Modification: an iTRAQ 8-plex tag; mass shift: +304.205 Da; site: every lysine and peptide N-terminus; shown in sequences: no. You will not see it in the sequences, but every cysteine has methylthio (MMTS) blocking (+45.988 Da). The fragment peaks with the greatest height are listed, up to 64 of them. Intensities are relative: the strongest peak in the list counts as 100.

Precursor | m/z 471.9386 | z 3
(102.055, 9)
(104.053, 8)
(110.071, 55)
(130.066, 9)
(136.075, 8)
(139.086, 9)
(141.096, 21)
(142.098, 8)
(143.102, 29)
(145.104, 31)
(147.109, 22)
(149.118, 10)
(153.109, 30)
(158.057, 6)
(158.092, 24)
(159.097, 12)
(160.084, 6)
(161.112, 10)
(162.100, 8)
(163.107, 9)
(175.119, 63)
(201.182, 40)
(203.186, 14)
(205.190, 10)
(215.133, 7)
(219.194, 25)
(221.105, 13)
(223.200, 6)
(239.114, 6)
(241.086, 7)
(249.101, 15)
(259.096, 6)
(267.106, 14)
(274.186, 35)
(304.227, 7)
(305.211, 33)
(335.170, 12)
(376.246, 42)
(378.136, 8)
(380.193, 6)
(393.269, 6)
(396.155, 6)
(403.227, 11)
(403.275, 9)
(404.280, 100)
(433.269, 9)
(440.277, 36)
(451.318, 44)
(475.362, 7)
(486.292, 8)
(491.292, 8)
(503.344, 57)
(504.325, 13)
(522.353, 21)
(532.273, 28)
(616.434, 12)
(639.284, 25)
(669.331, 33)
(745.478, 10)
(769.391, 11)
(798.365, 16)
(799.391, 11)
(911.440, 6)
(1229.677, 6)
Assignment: VVLEHEEVR, probability 0.99
Modified residues: only the fixed ones; Chemical formula: C55[13C]7H104N17[15N]O19; Theoretical neutral mass: 1412.7930 Da; Precursor mass error: +0.7 ppm; Share of listed intensity explained: 44%; From protein: Coatomer subunit gamma-1 (COPG1, Q9Y678); Species: Homo sapiens; Order not shown by the fragments: none
Labelled peaks:
404.280: b1+
175.119: y1+
503.344: b2+
110.071: imm(H)
274.186: y2+
305.211: cleaved tag
669.331: y5+
532.273: y4+
158.092: y1-NH3+
798.365: y6+
616.434: b3+
335.170: y5++
403.227: y3+
745.478: b4+
102.055: imm(E)
475.362: a2+
911.440: y7+
380.193: int. LEH

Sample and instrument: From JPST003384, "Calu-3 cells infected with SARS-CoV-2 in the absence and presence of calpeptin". Taxonomy: Homo sapiens. Sample details: strain: Calu-3; material: cells. Proteins were digested with trypsin. Mass spectrometer: TripleTOF 5600.